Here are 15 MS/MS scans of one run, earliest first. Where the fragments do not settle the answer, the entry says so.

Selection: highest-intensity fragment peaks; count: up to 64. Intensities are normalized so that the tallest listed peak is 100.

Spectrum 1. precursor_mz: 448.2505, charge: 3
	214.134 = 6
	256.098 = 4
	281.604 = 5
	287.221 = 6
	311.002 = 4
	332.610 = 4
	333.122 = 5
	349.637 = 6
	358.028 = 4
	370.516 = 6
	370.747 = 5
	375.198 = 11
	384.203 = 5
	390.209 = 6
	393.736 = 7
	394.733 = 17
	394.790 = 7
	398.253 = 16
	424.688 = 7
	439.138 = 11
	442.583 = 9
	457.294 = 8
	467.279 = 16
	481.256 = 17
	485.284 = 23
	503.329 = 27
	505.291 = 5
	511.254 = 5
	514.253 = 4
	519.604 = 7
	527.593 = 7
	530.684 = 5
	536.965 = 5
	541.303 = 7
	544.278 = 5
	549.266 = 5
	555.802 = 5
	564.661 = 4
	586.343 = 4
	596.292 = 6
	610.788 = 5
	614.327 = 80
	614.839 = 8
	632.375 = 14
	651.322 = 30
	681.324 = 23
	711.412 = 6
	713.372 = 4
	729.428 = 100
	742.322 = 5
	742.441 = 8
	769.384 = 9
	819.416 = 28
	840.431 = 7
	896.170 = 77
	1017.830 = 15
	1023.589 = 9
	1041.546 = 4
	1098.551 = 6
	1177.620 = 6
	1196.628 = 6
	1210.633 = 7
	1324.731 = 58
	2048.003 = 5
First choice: RLQSEPESIRK
Est. probability: 99%
Close rivals: none in contention
Modified residues: none
Chemical formula: C56H99N19O19
Protein: Clathrin light chain A (CLTA, P09496)
Ion assignments: 729.428 = y(6), 614.327 = b(5), 503.329 = y(4), 485.284 = b(4), 398.253 = b(3), 467.279 = b(4)-H2O, 632.375 = y(5), 442.583 = precursor-NH3 3+, 457.294 = a(4), 840.431 = b(7), 711.412 = y(6)-H2O

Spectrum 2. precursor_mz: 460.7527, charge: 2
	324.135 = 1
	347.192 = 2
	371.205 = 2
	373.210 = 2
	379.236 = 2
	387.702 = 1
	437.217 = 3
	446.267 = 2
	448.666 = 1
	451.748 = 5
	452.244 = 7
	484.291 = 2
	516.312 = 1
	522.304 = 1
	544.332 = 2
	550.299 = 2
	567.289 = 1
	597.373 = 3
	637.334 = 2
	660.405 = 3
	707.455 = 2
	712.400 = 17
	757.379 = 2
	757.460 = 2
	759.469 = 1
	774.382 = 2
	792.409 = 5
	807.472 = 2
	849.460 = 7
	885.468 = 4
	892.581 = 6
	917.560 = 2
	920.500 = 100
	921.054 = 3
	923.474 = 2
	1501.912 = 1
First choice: AHDILSHK
Est. probability: 99%
Close rivals: none in contention
Modified residues: none
Chemical formula: C40H65N13O12
Protein: Battenin (CLN3, Q13286)
Ion assignments: 920.500 = precursor, 712.400 = y(6), 452.244 = precursor-NH3 2+, 849.460 = y(7), 451.748 = precursor-H2O 2+, 437.217 = b(4), 597.373 = y(5), 550.299 = b(5), 774.382 = b(7), 637.334 = b(6), 371.205 = y(3), 484.291 = y(4), 324.135 = b(3), 387.702 = b(7) 2+, 522.304 = a(5)

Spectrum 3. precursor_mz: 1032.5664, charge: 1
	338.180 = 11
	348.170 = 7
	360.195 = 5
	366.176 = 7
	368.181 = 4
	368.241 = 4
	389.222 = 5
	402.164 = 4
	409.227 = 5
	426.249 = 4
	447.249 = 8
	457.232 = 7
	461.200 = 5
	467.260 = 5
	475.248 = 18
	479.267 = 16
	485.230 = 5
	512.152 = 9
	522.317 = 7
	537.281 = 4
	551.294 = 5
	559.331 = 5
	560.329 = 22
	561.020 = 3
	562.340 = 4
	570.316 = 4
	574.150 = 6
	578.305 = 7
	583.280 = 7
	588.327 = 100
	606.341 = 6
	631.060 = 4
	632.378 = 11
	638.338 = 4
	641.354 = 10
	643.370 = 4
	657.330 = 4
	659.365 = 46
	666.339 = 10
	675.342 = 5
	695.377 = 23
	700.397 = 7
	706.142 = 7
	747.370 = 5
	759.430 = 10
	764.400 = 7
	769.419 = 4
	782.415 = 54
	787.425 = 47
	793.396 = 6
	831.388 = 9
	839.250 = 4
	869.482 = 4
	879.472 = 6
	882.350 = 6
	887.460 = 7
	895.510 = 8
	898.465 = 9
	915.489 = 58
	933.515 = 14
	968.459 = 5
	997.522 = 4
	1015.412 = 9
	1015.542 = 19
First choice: HISHIAQQV
Est. probability: 99%
Close rivals: none in contention
Modified residues: none
Chemical formula: C45H73N15O13
Protein: Cyclic AMP-dependent transcription factor ATF-1 (ATF1, P18846)
Ion assignments: 588.327 = b(5), 915.489 = b(8), 782.415 = y(7), 787.425 = b(7), 659.365 = b(6), 695.377 = y(6), 560.329 = a(5), 1015.542 = precursor-NH3, 475.248 = b(4), 338.180 = b(3), 641.354 = b(6)-H2O, 759.430 = a(7), 898.465 = b(8)-NH3, 895.510 = y(8), 447.249 = a(4), 457.232 = b(4)-H2O, 764.400 = y(7)-H2O, 409.227 = int(SHIA), 769.419 = b(7)-H2O, 570.316 = b(5)-H2O

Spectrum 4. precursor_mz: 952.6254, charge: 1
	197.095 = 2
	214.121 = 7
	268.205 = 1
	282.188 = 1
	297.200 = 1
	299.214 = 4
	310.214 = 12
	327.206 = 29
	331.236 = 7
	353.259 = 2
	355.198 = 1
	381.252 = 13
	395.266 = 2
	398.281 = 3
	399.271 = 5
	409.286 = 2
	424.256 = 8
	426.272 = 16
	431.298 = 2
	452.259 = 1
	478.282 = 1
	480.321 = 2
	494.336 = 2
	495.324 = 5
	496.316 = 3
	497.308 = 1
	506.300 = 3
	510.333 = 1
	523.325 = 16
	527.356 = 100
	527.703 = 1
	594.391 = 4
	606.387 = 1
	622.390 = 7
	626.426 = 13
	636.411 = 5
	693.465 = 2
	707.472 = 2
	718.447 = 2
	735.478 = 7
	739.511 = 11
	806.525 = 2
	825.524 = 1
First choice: VNIVPVIAK
Est. probability: 99%
Close rivals: none in contention
Modified residues: none
Chemical formula: C45H81N11O11
Ion assignments: 527.356 = y(5), 327.206 = b(3), 426.272 = b(4), 523.325 = b(5), 381.252 = int(PVIA), 626.426 = y(6), 310.214 = int(IVP), 739.511 = y(7), 424.256 = int(NIVP), 214.121 = b(2), 622.390 = b(6), 331.236 = y(3), 735.478 = b(7), 495.324 = a(5), 594.391 = a(6), 299.214 = a(3), 398.281 = a(4), 506.300 = b(5)-NH3, 806.525 = b(8), 718.447 = b(7)-NH3, 409.286 = int(IVPV), 510.333 = y(5)-NH3

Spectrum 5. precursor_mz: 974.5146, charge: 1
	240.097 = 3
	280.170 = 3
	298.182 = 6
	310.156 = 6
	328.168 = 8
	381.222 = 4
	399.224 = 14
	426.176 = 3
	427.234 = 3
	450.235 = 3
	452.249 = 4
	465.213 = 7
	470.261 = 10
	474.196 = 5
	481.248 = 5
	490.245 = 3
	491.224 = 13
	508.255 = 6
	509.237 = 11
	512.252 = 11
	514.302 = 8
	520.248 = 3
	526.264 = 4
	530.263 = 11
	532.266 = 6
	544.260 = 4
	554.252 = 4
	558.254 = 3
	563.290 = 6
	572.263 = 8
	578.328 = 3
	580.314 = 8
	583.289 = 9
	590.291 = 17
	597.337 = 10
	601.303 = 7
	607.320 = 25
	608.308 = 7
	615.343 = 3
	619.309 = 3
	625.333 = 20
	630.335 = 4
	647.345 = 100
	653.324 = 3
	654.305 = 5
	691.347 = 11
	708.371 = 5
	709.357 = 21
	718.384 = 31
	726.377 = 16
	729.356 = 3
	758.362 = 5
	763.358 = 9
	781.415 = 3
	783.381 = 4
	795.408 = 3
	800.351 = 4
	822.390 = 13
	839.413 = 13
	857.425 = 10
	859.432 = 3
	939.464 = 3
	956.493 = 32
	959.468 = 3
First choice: QQAPTVTMV
Est. probability: 99%
Close rivals: none in contention
Modified residues: none
Chemical formula: C41H71N11O14S
Protein: Forkhead box protein K1 (FOXK1, P85037)
Ion assignments: 647.345 = y(6), 956.493 = precursor-H2O, 718.384 = y(7), 607.320 = b(6)-H2O, 709.357 = b(7)-NH3, 625.333 = b(6), 726.377 = b(7), 399.224 = int(PTVT), 839.413 = b(8)-H2O, 509.237 = b(5)-NH3, 530.263 = int(PTVTM), 857.425 = b(8), 597.337 = a(6), 608.308 = b(6)-NH3, 298.182 = int(PTV), 508.255 = b(5)-H2O, 708.371 = b(7)-H2O, 526.264 = b(5), 280.170 = int(PTV-H2O)

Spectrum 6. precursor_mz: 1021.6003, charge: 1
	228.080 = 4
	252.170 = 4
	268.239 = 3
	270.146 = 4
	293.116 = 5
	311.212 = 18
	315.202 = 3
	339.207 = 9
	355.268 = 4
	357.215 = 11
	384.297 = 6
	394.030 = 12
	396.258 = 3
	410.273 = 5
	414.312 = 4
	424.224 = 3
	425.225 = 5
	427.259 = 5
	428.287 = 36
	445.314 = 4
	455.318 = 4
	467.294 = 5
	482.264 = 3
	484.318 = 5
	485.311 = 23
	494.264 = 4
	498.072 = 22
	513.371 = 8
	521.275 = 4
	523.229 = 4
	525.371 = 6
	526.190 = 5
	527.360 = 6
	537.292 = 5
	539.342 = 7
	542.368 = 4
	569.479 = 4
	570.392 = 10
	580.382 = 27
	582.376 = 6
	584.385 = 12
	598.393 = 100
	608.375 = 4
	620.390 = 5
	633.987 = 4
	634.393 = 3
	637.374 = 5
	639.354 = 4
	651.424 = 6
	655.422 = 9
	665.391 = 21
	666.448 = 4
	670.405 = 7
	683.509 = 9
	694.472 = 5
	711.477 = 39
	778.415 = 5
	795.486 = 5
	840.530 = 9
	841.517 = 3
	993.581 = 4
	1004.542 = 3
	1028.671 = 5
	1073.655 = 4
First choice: AVSVKLLEY
Est. probability: 99%
Close rivals: none in contention
Modified residues: none
Chemical formula: C48H80N10O14
Protein: Bcl-2-like protein 15 (BCL2L15, Q5TBC7)
Ion assignments: 598.393 = b(6), 711.477 = b(7), 428.287 = int(SVKL), 580.382 = b(6)-H2O, 485.311 = b(5), 665.391 = y(5), 357.215 = b(4), 570.392 = a(6), 840.530 = b(8), 339.207 = b(4)-H2O, 293.116 = y(2)-H2O, 537.292 = y(4), 484.318 = int(KLLE), 694.472 = b(7)-NH3, 467.294 = b(5)-H2O, 355.268 = int(KLL), 315.202 = int(SVK)

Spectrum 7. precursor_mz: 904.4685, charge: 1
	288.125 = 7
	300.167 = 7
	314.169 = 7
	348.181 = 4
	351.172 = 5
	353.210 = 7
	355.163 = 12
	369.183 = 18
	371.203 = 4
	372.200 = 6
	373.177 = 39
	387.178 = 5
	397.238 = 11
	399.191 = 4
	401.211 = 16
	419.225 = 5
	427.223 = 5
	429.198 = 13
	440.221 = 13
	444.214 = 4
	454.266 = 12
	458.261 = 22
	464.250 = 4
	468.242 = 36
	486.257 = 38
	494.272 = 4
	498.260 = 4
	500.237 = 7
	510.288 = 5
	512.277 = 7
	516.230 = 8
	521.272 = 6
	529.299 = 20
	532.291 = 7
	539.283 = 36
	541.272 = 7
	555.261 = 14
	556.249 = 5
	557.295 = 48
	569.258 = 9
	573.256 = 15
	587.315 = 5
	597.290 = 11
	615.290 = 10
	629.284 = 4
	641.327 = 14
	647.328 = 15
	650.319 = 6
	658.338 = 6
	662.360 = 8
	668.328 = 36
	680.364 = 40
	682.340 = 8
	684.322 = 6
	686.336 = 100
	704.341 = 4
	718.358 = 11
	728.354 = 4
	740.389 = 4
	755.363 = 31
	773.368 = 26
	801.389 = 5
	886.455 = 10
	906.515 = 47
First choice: SVADLAESI
Est. probability: 98%
Close rivals: none in contention
Modified residues: none
Chemical formula: C38H65N9O16
Protein: L-lactate dehydrogenase A chain (LDHA, P00338)
Ion assignments: 686.336 = b(7), 557.295 = b(6), 373.177 = b(4), 486.257 = b(5), 668.328 = b(7)-H2O, 539.283 = b(6)-H2O, 468.242 = b(5)-H2O, 755.363 = b(8)-H2O, 773.368 = b(8), 458.261 = a(5), 529.299 = a(6), 401.211 = y(4)-H2O, 647.328 = y(6), 429.198 = int(DLAE), 355.163 = b(4)-H2O, 718.358 = y(7), 886.455 = precursor-H2O, 288.125 = int(AES), 314.169 = int(LAE), 532.291 = y(5), 658.338 = a(7), 419.225 = y(4), 348.181 = y(3)

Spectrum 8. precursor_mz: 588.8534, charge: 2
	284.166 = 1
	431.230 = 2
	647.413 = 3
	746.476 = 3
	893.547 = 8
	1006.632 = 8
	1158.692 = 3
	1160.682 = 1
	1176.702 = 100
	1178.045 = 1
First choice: [+42.0106]-QIFVKTLTGK
Est. probability: 90%
Close rivals: none in contention
Modified residues: acetylation on the N-terminus
Chemical formula: C55H93N13O15
Ion assignments: 1176.702 = precursor, 1006.632 = y(9), 893.547 = y(8), 647.413 = y(6), 746.476 = y(7), 431.230 = b(3), 284.166 = b(2)

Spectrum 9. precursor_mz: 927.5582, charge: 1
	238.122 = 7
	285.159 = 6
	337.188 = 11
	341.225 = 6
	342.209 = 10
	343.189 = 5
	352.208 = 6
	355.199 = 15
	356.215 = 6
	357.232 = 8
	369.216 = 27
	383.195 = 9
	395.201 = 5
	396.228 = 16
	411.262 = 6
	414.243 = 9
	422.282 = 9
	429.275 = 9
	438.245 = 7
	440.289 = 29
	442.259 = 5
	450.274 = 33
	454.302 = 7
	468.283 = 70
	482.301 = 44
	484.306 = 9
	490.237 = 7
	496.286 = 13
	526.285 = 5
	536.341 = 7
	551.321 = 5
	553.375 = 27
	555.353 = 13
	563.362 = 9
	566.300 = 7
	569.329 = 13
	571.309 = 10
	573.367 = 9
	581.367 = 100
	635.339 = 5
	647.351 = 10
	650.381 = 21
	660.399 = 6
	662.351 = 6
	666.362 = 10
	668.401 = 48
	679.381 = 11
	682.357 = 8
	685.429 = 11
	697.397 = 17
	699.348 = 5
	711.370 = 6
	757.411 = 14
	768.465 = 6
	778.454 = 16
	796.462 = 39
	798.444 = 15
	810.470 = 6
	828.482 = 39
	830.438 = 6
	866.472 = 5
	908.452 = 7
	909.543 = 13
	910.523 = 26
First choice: VPASLISQL
Est. probability: 85%
Close rivals: KPELISQL 10%
Modified residues: none
Chemical formula: C42H74N10O13
Protein: Nuclear receptor subfamily 2 group F member 6 (NR2F6, P10588)
Ion assignments for the leading candidate: 581.367 = b(6), 468.283 = b(5), 668.401 = b(7), 482.301 = int(PASLI), 796.462 = b(8), 828.482 = y(8), 450.274 = b(5)-H2O, 440.289 = a(5), 369.216 = int(PASL), 553.375 = a(6), 910.523 = precursor-NH3, 650.381 = b(7)-H2O, 778.454 = b(8)-H2O, 355.199 = b(4), 569.329 = int(PASLIS), 909.543 = precursor-H2O, 555.353 = y(5)-H2O, 337.188 = b(4)-H2O, 563.362 = b(6)-H2O, 573.367 = y(5), 660.399 = y(6), 810.470 = y(8)-H2O, 768.465 = a(8)

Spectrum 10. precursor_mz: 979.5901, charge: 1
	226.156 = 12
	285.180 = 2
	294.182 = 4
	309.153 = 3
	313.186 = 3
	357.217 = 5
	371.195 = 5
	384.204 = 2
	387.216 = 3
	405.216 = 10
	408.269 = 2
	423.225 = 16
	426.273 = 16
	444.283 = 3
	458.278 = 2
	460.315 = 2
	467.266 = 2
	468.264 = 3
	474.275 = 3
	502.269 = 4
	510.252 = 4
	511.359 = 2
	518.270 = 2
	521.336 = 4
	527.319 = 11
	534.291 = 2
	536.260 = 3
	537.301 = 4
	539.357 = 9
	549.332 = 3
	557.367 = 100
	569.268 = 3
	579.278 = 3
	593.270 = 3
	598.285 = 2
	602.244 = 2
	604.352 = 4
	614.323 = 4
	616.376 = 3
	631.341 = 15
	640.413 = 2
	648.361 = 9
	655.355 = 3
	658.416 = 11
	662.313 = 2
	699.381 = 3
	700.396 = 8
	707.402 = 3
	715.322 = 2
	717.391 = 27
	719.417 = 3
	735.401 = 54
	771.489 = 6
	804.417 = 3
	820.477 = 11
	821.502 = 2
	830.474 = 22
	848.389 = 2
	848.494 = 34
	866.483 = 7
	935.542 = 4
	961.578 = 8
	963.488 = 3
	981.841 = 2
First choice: [-17.0265]-QPLTPKSIL
Est. probability: 99%
Close rivals: none in contention
Modified residues: cyclisation to pyroglutamate on the N-terminus
Chemical formula: C46H78N10O13
Protein: Ubiquitin-like protein 7 (UBL7, Q96S82)
Ion assignments: 557.367 = y(5), 735.401 = b(7), 848.494 = b(8), 717.391 = b(7)-H2O, 830.474 = b(8)-H2O, 426.273 = int(PKSI), 423.225 = b(4), 631.341 = b(6)-NH3, 226.156 = int(PK), 658.416 = y(6), 405.216 = b(4)-H2O, 648.361 = b(6), 539.357 = y(5)-H2O, 961.578 = precursor-H2O, 771.489 = y(7), 502.269 = b(5)-H2O, 294.182 = a(3), 707.402 = a(7), 313.186 = int(PKS), 640.413 = y(6)-H2O, 460.315 = y(4)

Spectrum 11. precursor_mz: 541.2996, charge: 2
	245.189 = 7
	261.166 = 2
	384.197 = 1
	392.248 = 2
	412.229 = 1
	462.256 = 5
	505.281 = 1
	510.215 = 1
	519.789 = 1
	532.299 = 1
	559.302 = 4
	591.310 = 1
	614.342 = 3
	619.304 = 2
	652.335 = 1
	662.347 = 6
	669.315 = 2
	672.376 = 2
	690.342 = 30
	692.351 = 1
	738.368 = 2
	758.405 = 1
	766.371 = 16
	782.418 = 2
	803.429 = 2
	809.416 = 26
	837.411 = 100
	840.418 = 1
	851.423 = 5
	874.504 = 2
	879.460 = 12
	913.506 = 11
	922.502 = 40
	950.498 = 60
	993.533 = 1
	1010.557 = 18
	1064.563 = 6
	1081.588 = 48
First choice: APSRFMFLL
Est. probability: 99%
Close rivals: none in contention
Modified residues: none
Chemical formula: C52H80N12O11S
Protein: Endoplasmic reticulum resident protein 27 (ERP27, Q96DN0)
Ion assignments: 837.411 = b(7), 950.498 = b(8), 1081.588 = precursor, 922.502 = a(8), 690.342 = b(6), 809.416 = a(7), 1010.557 = y(8), 766.371 = int(PSRFMF), 913.506 = y(7), 245.189 = y(2), 662.347 = a(6), 559.302 = b(5), 619.304 = int(PSRFM), 261.166 = int(FL), 993.533 = y(8)-NH3, 505.281 = y(4)-H2O, 532.299 = precursor-H2O 2+, 412.229 = b(4)

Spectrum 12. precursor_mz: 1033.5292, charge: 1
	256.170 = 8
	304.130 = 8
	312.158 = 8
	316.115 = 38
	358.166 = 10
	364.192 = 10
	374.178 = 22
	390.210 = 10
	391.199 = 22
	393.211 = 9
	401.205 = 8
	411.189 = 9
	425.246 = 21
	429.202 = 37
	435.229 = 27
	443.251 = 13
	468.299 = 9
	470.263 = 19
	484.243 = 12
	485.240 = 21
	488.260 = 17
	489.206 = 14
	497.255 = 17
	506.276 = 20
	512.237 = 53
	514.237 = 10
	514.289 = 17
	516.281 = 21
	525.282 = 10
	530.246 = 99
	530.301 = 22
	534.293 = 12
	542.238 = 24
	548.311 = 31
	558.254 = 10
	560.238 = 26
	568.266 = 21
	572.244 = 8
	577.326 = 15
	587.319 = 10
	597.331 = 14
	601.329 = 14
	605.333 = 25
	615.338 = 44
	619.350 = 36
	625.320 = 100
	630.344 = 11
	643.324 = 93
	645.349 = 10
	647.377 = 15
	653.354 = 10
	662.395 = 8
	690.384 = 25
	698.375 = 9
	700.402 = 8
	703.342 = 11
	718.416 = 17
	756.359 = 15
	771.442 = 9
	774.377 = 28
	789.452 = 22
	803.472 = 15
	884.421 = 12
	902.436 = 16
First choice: TLAEDLMQL
Est. probability: 99%
Close rivals: none in contention
Modified residues: none
Chemical formula: C44H76N10O16S
Protein: Mitoguardin 1 (MIGA1, Q8NAN2)
Ion assignments: 625.320 = b(6)-H2O, 530.246 = b(5), 643.324 = b(6), 512.237 = b(5)-H2O, 615.338 = a(6), 316.115 = int(AED), 429.202 = int(LAED), 774.377 = b(7), 391.199 = y(3), 902.436 = b(8), 756.359 = b(7)-H2O, 489.206 = int(EDLM), 884.421 = b(8)-H2O, 358.166 = int(EDL)

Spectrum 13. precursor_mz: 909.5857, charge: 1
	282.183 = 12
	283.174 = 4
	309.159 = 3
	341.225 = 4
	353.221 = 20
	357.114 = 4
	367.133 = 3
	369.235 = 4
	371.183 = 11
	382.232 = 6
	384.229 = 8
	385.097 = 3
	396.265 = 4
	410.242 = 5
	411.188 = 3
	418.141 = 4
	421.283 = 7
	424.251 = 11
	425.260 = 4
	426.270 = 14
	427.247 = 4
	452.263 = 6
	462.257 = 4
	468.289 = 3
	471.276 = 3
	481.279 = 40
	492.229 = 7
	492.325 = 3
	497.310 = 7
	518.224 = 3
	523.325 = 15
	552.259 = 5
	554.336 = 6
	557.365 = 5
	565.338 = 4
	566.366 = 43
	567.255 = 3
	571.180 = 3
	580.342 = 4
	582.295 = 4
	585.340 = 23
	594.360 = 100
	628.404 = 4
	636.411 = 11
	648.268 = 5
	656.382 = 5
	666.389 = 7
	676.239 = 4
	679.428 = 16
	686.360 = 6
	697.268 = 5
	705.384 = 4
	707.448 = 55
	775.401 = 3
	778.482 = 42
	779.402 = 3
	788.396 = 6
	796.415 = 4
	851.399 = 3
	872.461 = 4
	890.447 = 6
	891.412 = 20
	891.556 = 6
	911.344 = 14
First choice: APLAAGIIAL
Est. probability: 80%
Close rivals: PLAAALGLAL 15%
Ion assignments for the leading candidate: 594.360 = b(7), 707.448 = b(8), 566.366 = a(7), 778.482 = b(9), 481.279 = b(6), 353.221 = b(4), 523.325 = int(PLAAGI), 282.183 = b(3), 424.251 = b(5), 891.556 = precursor-H2O, 557.365 = y(6), 410.242 = int(PLAAG), 396.265 = a(5), 628.404 = y(7), 425.260 = b(5) M+1

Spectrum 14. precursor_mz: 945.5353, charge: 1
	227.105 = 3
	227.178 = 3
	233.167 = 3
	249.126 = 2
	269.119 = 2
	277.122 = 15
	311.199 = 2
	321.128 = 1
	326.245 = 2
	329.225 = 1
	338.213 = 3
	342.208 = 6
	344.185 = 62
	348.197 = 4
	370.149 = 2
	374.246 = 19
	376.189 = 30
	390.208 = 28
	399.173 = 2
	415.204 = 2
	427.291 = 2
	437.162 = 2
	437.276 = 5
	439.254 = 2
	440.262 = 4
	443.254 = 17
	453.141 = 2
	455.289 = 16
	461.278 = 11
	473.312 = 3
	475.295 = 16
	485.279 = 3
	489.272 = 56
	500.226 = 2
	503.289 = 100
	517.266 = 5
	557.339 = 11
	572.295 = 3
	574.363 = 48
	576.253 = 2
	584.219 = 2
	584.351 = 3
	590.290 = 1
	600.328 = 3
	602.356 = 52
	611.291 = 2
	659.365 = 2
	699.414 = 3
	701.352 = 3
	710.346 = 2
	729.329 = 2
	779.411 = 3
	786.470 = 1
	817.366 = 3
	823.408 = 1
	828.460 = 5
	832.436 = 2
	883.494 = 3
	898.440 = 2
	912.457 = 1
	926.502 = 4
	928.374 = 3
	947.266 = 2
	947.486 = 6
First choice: ILFEVPEV
Est. probability: 99%
Close rivals: none in contention
Modified residues: none
Chemical formula: C46H72N8O13
Protein: C-reactive protein (CRP, P02741)
Ion assignments: 503.289 = b(4), 344.185 = y(3), 489.272 = int(LFEV), 602.356 = b(5), 574.363 = a(5), 376.189 = int(FEV), 390.208 = int(LFE), 374.246 = b(3), 443.254 = y(4), 475.295 = a(4), 277.122 = int(FE), 828.460 = b(7), 227.178 = b(2), 227.105 = int(PE), 701.352 = y(6)-H2O, 572.295 = y(5), 584.351 = b(5)-H2O, 699.414 = b(6), 485.279 = b(4)-H2O, 249.126 = int(FE-CO), 832.436 = y(7)

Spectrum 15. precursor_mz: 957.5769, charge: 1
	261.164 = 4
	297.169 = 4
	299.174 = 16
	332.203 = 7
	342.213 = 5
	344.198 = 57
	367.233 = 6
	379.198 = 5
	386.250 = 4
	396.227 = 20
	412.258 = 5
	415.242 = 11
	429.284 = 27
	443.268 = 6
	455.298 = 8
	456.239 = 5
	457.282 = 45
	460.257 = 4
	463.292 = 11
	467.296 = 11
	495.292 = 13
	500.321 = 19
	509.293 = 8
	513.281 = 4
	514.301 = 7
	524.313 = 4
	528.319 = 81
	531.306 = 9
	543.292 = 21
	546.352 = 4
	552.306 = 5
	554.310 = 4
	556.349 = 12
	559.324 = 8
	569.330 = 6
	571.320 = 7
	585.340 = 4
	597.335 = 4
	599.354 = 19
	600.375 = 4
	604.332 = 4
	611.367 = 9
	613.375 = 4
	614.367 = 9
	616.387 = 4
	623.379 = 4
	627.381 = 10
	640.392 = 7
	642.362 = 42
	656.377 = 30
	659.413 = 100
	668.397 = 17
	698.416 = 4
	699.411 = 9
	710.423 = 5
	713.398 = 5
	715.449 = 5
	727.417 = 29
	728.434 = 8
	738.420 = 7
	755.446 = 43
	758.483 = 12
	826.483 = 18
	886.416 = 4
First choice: AQVPVFLAL
Est. probability: 99%
Close rivals: none in contention
Modified residues: none
Chemical formula: C47H76N10O11
Protein: Protein sel-1 homolog 1 (SEL1L, Q9UBV2)
Ion assignments: 659.413 = y(6), 528.319 = int(PVFLA), 344.198 = int(PVF), 457.282 = int(PVFL), 755.446 = b(7), 642.362 = b(6), 396.227 = b(4), 826.483 = b(8), 299.174 = b(3), 495.292 = b(5), 758.483 = y(7), 463.292 = y(4), 467.296 = a(5), 614.367 = a(6), 738.420 = b(7)-NH3, 332.203 = int(FLA), 443.268 = int(VPVF), 379.198 = b(4)-NH3

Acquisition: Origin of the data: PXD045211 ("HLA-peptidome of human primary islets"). The sample was obtained from Homo sapiens. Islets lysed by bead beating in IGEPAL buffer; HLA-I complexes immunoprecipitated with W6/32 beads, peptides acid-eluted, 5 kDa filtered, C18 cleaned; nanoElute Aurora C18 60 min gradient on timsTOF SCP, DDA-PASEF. Experimental condition: material: pancreatic islets; clinical group: non-diabetic donor; treatment: none (untreated); extract: HLA class I-bound peptides (W6/32 immunoprecipitation). Measurement was carried out with no protease digestion. Source instrument: timsTOF SCP.